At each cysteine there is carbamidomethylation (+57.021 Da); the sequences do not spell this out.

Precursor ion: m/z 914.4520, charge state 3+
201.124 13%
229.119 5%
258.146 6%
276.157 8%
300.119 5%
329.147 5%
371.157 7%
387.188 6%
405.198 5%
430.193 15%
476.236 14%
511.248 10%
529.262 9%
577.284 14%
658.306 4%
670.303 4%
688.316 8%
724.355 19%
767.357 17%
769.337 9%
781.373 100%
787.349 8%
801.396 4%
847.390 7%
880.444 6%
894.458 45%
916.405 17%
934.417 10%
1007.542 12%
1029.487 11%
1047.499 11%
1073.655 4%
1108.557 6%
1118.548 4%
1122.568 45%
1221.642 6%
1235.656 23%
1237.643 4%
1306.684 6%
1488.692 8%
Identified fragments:
201.12  b2
229.12  internal VE
258.15  y2-18
276.16  y2
329.15  internal NDV
387.19  y3-18
405.20  y3
430.19  b4
476.24  y4
511.25  b5-18
529.26  b5
577.28  y5
658.31  b6
724.36  y6
769.34  b7-18
781.37  y7
787.35  b7
894.46  y8
916.41  b8-18
934.42  b8
1007.54  y9
1029.49  b9-18
1047.50  b9
1118.55  b10
1122.57  y10
1235.66  y11
1306.68  y12
1488.69  b14-18
Sequences that fit: {"SINDVEEFIATDTAIDILGFTAEEK": 0.99}
Modifications: none; Chemical formula: C121H189N27O45; Intensity explained: 85%; Bonds covered: 19 of 24; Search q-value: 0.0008; Protein: Myosin heavy chain, fast skeletal muscle (zgc:66156, A0AB32TF38); Location: 324-348; Measured neutral mass: 2740.334 Da; Order not shown by the fragments: S1-I2, N3-D4, T11-T13, E24-K25

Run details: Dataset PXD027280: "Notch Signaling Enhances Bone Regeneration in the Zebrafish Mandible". Sample organism: Danio rerio. The sample: material: regenerating mandible tissue. Cleavage enzyme: trypsin. What were the spectra measured on? Q Exactive HF. These are deconvoluted peaks, so an ion of higher charge, the precursor included, can appear at its 1+ m/z.